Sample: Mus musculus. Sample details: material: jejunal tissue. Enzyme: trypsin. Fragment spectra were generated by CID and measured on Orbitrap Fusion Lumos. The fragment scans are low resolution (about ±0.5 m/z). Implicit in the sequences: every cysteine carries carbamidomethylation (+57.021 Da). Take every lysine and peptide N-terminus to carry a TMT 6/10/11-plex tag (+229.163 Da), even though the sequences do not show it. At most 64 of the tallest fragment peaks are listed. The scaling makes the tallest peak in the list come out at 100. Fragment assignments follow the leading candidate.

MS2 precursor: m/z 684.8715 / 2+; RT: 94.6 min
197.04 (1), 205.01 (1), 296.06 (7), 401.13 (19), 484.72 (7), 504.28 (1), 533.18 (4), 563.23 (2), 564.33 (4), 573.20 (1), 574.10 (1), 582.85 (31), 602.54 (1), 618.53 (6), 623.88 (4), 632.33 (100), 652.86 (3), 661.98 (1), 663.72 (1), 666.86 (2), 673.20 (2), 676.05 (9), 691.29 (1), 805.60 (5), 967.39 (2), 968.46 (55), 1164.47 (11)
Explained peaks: 205.01: y2, 401.13: y4, 563.23: b3, 564.33: y5, 673.20: b4-H2O, 676.05: prec-H2O(2+), 691.29: b4, 968.46: b6, 1164.47: b8
Assignment: SFVQNYPVVS, probability 0.99
Mods: only the fixed ones; Bond coverage: 5 of 9; Taxon: Mus musculus; Peptide ends: one end was not made by the enzyme; Order not shown by the fragments: S1-V3, P7-V8, V9-S10